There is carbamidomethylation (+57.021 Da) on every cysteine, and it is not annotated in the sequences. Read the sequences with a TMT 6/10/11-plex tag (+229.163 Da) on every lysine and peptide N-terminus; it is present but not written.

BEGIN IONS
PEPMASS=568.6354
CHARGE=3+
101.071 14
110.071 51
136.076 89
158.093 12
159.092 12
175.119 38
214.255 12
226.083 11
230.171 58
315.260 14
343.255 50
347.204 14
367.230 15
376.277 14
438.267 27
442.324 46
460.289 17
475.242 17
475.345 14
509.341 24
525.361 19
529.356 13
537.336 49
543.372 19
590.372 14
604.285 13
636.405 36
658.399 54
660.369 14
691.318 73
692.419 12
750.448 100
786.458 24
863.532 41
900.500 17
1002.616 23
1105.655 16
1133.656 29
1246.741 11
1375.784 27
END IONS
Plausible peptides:
* LVTDQNISENWR (confidence 99%)
Modified residues: only the fixed ones; Molecular formula: C71[13C]4H119N20[15N]O24; Calculated monoisotopic mass: 1702.8841 Da; Backbone bonds with an ion: 10 of 11; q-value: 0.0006; Source protein: Low molecular weight phosphotyrosine protein phosphatase (ACP1, P24666); Protein positions: 30-41; Observed mass: 1702.884 Da
Fragment annotation:
175.119 → y1 +R
475.242 → y3 +NW
604.285 → y4 +E
691.318 → y5 +S
343.255 → b1 +L
442.324 → b2 +V
543.372 → b3 +T
658.399 → b4 +D
786.458 → b5 +Q
900.500 → b6 +N
158.093 → y1-NH3
525.361 → b3-H2O
315.260 → a1
101.071 → Q immonium
159.092 → W immonium
230.171 → intact tag

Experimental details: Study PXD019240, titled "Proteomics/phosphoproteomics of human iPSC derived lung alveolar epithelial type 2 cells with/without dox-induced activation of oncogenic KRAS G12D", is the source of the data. Organism: Homo sapiens. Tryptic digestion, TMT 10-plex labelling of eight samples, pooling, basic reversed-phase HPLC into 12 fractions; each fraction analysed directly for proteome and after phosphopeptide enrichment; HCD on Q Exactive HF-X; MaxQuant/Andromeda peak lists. Experimental condition: strain: iPSC line with NKX2-1 GFP and SFTPC tdTomato reporters; material: iPSC-derived alveolar epithelial type 2 cells; genotype: doxycycline-inducible KRAS G12D in AAVS1; extract: whole proteome; tmt mix: doxycycline vs vehicle. The enzyme used for digestion was trypsin. Measured on Q Exactive HF-X. Peaks come from MaxQuant's processed lists, in which most multiply charged fragments are given as 1+.